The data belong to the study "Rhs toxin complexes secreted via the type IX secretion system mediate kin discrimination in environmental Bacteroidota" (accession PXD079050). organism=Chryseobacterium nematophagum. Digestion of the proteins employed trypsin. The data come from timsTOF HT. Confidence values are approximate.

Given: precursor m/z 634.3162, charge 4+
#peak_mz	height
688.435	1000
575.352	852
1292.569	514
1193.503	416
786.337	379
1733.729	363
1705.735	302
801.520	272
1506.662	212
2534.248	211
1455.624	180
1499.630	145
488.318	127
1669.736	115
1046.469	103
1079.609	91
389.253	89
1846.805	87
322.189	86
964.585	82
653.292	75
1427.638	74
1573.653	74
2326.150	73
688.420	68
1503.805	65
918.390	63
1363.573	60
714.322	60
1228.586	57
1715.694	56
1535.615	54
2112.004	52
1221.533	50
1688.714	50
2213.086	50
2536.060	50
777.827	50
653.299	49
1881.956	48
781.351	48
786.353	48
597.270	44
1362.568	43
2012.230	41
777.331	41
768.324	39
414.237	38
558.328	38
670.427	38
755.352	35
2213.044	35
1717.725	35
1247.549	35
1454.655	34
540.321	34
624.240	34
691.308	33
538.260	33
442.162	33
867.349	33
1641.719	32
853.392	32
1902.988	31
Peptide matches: {"AHLTDDQHQM(+15.99)VYDYLISVNKK": "99%"}
Precursor error: +3.4 ppm | Backbone bonds with an ion: 17 of 20 | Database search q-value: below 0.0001 | From protein: Cytochrome C (D1631_04240, A0A3M7TCC1) | Organism: Chryseobacterium nematophagum | Observed mass: 2533.236 Da | Stretches of unproven order: A1-H2, N19-K21
Peak labels: b3 at 322.189 | y3 at 389.253 | ISVN internal at 414.237 | YDY internal at 442.162 | y4 at 488.318 | b5 at 538.260 | y5-17 at 558.328 | y5 at 575.352 | b6 at 653.292 | y6-18 at 670.427 | y6 at 688.435 | b13-17(2+) at 777.331 | b13-17(2+) 13C at 777.827 | b7 at 781.351 | y7 at 801.520 | b14(2+) at 867.349 | b8 at 918.390 | y8 at 964.585 | b9 at 1046.469 | y9 at 1079.609 | b10 at 1193.503 | b11 at 1292.569 | a12 at 1427.638 | b12 at 1455.624 | b13-64 at 1506.662 | b14-64 at 1669.736 | a14 at 1705.735 | b14-18 at 1715.694 | b14 at 1733.729 | b15 at 1846.805 | y15 at 1881.956 | y17 at 2112.004 | y18 at 2213.044 | y19 at 2326.150 | precursor at 2534.248